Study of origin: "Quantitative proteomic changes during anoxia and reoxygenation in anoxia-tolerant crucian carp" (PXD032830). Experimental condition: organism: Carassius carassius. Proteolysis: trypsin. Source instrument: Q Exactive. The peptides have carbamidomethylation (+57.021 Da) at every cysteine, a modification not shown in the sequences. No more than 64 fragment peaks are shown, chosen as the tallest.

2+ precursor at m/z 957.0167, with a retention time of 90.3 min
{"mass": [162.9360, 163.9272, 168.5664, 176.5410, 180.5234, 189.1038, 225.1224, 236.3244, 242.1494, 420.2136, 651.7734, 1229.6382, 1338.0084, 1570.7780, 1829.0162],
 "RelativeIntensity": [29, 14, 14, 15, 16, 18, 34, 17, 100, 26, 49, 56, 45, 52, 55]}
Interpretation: LQVEITPVQGEISVGESK (prob. 0.60)
Measured neutral mass: 1912.019 Da
Ion assignments: b2 at 242.1494 | y12 at 1229.6382 | b2-NH3 at 225.1224 | y4 at 420.2136